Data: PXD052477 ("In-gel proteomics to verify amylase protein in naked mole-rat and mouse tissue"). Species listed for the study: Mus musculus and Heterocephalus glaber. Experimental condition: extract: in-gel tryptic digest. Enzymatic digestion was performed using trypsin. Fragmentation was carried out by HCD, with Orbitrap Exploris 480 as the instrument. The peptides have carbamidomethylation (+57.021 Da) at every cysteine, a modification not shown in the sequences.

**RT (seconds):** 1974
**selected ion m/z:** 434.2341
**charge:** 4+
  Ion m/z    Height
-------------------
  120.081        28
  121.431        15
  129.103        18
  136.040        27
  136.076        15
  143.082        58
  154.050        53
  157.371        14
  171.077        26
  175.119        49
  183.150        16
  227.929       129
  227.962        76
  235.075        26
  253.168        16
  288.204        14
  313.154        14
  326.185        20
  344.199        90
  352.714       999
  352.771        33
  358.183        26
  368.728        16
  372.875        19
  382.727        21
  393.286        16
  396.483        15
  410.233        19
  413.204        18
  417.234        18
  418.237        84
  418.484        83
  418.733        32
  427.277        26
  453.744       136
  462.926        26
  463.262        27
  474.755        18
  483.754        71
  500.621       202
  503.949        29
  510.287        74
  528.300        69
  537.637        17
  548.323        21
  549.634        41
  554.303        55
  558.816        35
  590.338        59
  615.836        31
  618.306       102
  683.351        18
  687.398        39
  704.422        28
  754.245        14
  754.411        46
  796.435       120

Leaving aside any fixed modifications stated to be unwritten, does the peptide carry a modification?
Yes. Modification list: oxidation on M2.

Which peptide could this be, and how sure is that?
SM(ox)LRGGPLSDPYRLR, 0.99

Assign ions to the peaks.
imm. Y = 136.076; b2-CH4SO = 171.077; y1 = 175.119; b2 = 235.075; y2 = 288.204; y5-NH3²⁺ = 344.199; y5²⁺ = 352.714; b7²⁺ = 358.183; y9³⁺ = 372.875; y6²⁺ = 410.233; PLSD internal = 413.204; p-CH4SO⁴⁺ = 418.237; p-CH4SO⁴⁺ M+1 = 418.484; p-CH4SO⁴⁺ M+2 = 418.733; y3-NH3 = 427.277; y7²⁺ = 453.744; y12³⁺ = 462.926; y12³⁺ M+1 = 463.262; y13³⁺ = 500.621; y8²⁺ = 510.287; y14³⁺ = 549.634; b6-CH4SO = 554.303; y9²⁺ = 558.816; y4-NH3 = 590.338; y11²⁺ = 615.836; b6 = 618.306; y5-NH3 = 687.398; y5 = 704.422

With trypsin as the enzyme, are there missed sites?
2 in total, after R4 and R13.

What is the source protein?
Carbonic anhydrase (CA3, A0A0P6IYI5, Heterocephalus glaber), residues 112 to 126; number of other genes with the same peptide: 1.

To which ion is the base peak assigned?
That peak, m/z 352.714, is y5²⁺: the last 5 residues (PYRLR), charge 2+.